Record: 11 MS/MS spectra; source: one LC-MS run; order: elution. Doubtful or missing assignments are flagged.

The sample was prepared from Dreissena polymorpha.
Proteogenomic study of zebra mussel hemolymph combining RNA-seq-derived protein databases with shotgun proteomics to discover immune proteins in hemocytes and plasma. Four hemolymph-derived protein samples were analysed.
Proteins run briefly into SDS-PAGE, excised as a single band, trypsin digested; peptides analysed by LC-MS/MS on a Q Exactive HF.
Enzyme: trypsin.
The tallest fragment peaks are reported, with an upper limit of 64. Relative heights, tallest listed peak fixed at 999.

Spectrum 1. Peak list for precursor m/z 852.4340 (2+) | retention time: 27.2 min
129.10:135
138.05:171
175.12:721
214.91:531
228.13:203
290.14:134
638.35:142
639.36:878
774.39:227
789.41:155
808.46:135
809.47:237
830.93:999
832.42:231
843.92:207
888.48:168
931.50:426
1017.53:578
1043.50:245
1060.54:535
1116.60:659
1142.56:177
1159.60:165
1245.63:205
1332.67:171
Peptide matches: unassigned

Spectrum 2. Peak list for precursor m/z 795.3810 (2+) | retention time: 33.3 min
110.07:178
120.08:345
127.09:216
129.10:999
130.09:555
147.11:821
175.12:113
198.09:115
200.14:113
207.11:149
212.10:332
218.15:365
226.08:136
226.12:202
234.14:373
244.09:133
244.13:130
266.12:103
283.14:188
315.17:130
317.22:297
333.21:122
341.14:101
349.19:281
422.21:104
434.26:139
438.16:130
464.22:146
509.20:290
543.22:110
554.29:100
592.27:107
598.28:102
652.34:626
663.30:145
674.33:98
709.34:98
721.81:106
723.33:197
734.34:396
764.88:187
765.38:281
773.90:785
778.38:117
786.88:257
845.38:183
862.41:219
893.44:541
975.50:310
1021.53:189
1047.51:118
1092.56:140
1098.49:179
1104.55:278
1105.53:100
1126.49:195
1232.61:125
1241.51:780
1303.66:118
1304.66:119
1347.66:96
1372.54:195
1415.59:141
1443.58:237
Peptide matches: not identified

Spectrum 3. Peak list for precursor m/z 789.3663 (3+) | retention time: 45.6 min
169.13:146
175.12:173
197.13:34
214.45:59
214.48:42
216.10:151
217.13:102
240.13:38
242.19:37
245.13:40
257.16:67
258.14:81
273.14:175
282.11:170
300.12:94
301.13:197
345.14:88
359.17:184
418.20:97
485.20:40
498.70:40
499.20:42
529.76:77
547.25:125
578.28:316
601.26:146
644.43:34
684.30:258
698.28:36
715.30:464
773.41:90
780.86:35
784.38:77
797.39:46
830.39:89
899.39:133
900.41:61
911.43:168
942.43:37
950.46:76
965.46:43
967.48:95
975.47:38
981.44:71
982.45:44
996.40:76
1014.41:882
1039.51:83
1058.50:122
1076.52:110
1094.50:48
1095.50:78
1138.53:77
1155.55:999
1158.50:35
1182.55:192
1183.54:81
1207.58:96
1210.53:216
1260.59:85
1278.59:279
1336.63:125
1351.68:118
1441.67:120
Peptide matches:
1) DREAENPSDPVPFNIHEQDR at M+1 (0.99)
Stretches of unproven order: D1-E5, P7-S8, P10-V11, Q18-D19
Matched peaks: y1 at 175.12, y3 at 418.20, y4 at 547.25, y5 at 684.30, y6 at 797.39, y7 at 911.43, y8 at 1058.50, y8^2 at 529.76, y9 at 1155.55, y9^2 at 578.28, y11 at 1351.68, b5 at 601.26, b5^2 at 301.13, b6 at 715.30, b8 at 899.39, b9 at 1014.41, b11 at 1210.53, y9-17 at 1138.53, b6-17 at 698.28, b9-18 at 996.40, b9-18^2 at 498.70, b9-17^2 at 499.20, internal PV-28 at 169.13, internal PV at 197.13, internal PF-28 at 217.13, internal PF at 245.13, internal PSD-18 at 282.11, internal PSD at 300.12, internal PFN at 359.17

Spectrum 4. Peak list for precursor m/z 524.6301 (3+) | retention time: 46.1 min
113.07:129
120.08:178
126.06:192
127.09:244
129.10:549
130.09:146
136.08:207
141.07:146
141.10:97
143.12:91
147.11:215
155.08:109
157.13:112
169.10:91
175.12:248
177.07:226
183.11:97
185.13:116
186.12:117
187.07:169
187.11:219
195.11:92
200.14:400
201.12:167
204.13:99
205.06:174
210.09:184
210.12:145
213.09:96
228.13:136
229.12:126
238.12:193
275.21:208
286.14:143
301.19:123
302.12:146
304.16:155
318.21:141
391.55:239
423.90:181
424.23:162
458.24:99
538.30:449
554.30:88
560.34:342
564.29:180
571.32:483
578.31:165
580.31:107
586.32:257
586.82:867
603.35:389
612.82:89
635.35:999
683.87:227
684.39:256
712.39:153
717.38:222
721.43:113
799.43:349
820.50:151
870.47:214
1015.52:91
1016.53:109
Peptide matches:
1) KANSGLIDAVGEVK[Carbamyl]K (0.90)
Stretches of unproven order: K1-A2, N3-G5, I7-D8, G11-E12
Matched peaks: y1 at 147.11, y2 at 318.21, y5 at 603.35, b2 at 200.14, b5 at 458.24, b6 at 571.32, b8 at 799.43, b9 at 870.47, b12^2 at 578.31, y1-18 at 129.10, y1-17 at 130.09, y2-17 at 301.19, y5-17 at 586.32, b2-17 at 183.11, b6-17 at 554.30, internal AVG at 228.13, internal DAV at 286.14

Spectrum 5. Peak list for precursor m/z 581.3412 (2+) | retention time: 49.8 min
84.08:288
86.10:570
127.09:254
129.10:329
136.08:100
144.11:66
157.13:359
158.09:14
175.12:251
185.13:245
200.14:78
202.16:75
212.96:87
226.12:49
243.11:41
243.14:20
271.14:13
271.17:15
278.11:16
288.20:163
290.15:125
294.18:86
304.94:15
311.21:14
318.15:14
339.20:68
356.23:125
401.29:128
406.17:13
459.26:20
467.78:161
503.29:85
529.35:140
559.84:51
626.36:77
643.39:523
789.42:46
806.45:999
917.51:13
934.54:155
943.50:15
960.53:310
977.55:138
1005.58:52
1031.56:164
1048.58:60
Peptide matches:
1) [Carbamyl]-LAKYNQILR (0.55)
2) LAK[Carbamyl]YNQILR (0.35)
Matched peaks (top candidate): y1 at 175.12, y2 at 288.20, y3 at 401.29, y4 at 529.35, y5 at 643.39, y6 at 806.45, y7 at 934.54, y7^2 at 467.78, y8 at 1005.58, y8^2 at 503.29, b3 at 356.23, y1-17 at 158.09, y2-17 at 271.17, y5-17 at 626.36, y6-17 at 789.42, y7-17^2 at 459.26, b3-17 at 339.20, a1 at 129.10, a2 at 200.14, internal NQ at 243.11, internal YN at 278.11, internal YNQ at 406.17, K-17 immonium at 84.08, L/I immonium at 86.10, Y immonium at 136.08

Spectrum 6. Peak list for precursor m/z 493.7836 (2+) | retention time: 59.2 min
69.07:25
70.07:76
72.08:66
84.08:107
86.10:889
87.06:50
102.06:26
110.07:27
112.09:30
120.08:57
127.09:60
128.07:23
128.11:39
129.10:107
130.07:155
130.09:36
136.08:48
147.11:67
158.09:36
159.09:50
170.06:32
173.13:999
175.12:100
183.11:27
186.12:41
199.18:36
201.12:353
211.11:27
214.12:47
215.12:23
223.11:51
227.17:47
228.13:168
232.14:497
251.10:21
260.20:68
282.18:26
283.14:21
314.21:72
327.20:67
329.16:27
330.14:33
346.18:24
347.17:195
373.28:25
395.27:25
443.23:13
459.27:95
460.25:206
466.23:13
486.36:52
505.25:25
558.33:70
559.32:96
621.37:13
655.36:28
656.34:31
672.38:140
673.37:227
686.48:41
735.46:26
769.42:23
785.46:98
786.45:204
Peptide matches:
1) SIINVLN[Deamidated]GR (0.99)
Stretches of unproven order: S1-I2
Matched peaks: y1 at 175.12, y2 at 232.14, y3 at 347.17, y4 at 460.25, y5 at 559.32, y6 at 673.37, y7 at 786.45, b2 at 201.12, b3 at 314.21, y1-17 at 158.09, y2-17 at 215.12, y3-18 at 329.16, y3-17 at 330.14, y4-17 at 443.23, y6-17 at 656.34, y7-17 at 769.42, b2-18 at 183.11, a2 at 173.13, internal NV-28 at 186.12, internal II-28 at 199.18, internal NV at 214.12, internal II at 227.17, internal IN at 228.13, internal INV at 327.20, V immonium at 72.08, L/I immonium at 86.10, N immonium at 87.06, R-17 immonium at 112.09

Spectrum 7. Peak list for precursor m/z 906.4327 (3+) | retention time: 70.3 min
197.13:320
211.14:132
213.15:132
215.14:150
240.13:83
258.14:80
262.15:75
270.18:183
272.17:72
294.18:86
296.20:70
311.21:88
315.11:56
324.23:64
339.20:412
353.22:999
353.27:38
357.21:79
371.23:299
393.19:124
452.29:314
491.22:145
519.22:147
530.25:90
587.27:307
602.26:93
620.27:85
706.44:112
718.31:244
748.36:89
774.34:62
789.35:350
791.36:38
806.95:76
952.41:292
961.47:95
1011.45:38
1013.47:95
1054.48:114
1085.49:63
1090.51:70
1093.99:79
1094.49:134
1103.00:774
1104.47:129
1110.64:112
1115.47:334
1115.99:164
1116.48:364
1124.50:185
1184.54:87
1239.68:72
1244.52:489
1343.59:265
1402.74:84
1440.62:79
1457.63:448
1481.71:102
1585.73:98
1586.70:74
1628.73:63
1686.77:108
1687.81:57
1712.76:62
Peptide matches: unidentified

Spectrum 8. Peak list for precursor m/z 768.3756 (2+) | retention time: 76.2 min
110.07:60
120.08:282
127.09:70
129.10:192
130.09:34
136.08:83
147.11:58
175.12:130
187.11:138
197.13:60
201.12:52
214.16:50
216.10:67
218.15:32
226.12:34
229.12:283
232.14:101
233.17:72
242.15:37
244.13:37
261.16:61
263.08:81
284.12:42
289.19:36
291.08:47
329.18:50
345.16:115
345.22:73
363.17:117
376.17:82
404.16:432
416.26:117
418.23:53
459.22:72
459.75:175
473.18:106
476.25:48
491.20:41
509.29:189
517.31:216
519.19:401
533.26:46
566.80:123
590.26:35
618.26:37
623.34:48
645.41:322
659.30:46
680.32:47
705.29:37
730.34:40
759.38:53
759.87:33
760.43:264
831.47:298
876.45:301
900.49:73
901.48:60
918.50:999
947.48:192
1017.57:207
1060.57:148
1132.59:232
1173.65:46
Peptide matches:
1) C[Pyro-carbamidomethyl]FLDVSADKTALGR (0.75)
2) something unlisted (0.25)
Matched peaks: y1 at 175.12, y2 at 232.14, y3 at 345.22, y4 at 416.26, y5 at 517.31, y6 at 645.41, y7 at 760.43, y8 at 831.47, y9 at 918.50, y9^2 at 459.75, y10 at 1017.57, y10^2 at 509.29, y11 at 1132.59, y11^2 at 566.80, y12^2 at 623.34, b2 at 291.08, b3 at 404.16, b4 at 519.19, b5 at 618.26, b6 at 705.29, y9-18 at 900.49, a2 at 263.08, a3 at 376.17, a4 at 491.20, a5 at 590.26, parent-18^2 at 759.38, parent-17^2 at 759.87, internal VS at 187.11, internal LD-28 at 201.12, internal LD at 229.12, internal FL-28 at 233.17, internal ALG at 242.15, internal DK at 244.13, internal FL at 261.16, F immonium at 120.08

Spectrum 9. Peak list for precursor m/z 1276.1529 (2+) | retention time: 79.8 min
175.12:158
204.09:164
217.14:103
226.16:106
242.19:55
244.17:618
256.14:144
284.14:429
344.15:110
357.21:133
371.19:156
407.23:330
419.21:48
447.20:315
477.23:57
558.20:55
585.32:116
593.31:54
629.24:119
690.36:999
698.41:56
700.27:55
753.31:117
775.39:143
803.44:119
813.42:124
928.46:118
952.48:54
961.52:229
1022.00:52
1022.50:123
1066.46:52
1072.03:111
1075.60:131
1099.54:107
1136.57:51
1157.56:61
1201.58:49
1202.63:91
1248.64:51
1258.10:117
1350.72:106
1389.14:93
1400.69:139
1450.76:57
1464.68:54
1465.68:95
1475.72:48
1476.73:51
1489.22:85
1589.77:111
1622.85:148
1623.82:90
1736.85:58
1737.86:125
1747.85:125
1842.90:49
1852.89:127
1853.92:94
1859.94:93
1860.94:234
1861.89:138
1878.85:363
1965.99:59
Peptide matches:
1) LKDVELDDGNTFQ[Deamidated]ISALPWYPK at M+1 (0.60)
2) LKDVELDDGN[Deamidated]TFQISALPWYPK at M+1 (0.25)
3) LKDVELDDGNTFQISALPWYPK at M+2 (0.05)
Matched peaks (top candidate): y2 at 244.17, y3 at 407.23, y4 at 593.31, y5 at 690.36, y6 at 803.44, y8 at 961.52, y11 at 1350.72, y14 at 1622.85, y15 at 1737.86, y16 at 1852.89, y17 at 1965.99, b2 at 242.19, b3 at 357.21, b5 at 585.32, b6 at 698.41, b8 at 928.46, b10 at 1099.54, b14 at 1589.77, b16 at 1747.85, b17 at 1860.94, y2-18 at 226.16, b17-18 at 1842.90, internal PW-28 at 256.14, internal PW at 284.14, internal DVE at 344.15, internal PWY at 447.20, internal FQ[Deamidated]IS at 477.23

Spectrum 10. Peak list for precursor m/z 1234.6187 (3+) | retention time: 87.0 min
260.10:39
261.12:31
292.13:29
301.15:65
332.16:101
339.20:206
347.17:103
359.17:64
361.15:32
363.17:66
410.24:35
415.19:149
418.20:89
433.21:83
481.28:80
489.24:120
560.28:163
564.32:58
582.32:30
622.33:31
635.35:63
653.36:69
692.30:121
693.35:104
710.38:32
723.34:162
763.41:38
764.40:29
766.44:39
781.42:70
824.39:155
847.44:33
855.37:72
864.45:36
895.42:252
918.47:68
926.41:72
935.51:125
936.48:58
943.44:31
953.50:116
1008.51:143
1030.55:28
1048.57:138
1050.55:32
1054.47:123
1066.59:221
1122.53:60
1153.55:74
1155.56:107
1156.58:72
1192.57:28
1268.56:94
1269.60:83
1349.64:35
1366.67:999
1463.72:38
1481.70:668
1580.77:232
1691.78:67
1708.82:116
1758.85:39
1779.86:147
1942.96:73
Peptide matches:
1) QATPLQAATALPYATMQYAQVDPNFLATYAAADGR at M+2 (0.95)
Stretches of unproven order: Q1-T3, P4-A7, T9-A10, P12-Y18, P23-F25, D33-R35
Matched peaks: y3 at 347.17, y4 at 418.20, y5 at 489.24, y6 at 560.28, y7 at 723.34, y8 at 824.39, y9 at 895.42, y10 at 1008.51, y13 at 1366.67, y14 at 1481.70, y15 at 1580.77, y16 at 1708.82, y17 at 1779.86, b3 at 301.15, b7 at 710.38, b8 at 781.42, b10 at 953.50, b11 at 1066.59, y13-17 at 1349.64, y16-17 at 1691.78, b6-17 at 622.33, b7-17 at 693.35, b8-18 at 763.41, b8-17 at 764.40, b9-18 at 864.45, b10-17 at 936.48, b11-18 at 1048.57, internal MQ at 260.10, internal PY at 261.12, internal QY at 292.13, internal PYA at 332.16, internal PLQ at 339.20, internal PNF at 359.17, internal TMQ at 361.15, internal QYA at 363.17, internal PLQA at 410.24, internal PYAT at 433.21, internal PLQAA at 481.28, internal PLQAAT at 582.32

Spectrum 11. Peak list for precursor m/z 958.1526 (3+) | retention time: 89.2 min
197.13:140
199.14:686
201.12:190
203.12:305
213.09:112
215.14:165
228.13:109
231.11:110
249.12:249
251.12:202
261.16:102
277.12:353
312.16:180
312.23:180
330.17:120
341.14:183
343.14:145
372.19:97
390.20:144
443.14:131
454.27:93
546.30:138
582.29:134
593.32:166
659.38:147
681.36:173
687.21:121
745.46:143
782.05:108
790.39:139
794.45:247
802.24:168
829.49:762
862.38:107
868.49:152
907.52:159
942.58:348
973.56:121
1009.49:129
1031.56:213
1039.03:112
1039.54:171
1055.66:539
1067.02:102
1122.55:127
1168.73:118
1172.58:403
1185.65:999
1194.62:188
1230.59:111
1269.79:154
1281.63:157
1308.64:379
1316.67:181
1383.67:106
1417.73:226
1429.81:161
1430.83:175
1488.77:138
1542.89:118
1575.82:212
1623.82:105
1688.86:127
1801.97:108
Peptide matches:
1) VVLTDPDDDEDDLC[Carbamidomethyl]TILIGLLQKDR at M+1 (0.99)
Stretches of unproven order: T4-D5, P6-D12, G19-L20, Q22-R25
Matched peaks: y4 at 546.30, y5 at 659.38, y7 at 829.49, y8 at 942.58, y9 at 1055.66, y10 at 1168.73, y11 at 1269.79, y12 at 1429.81, y13 at 1542.89, y20^2 at 1172.58, b2 at 199.14, b3 at 312.23, internal LTD-18 at 312.16, internal LTD at 330.17, internal DPDD at 443.14, internal PDDDED at 687.21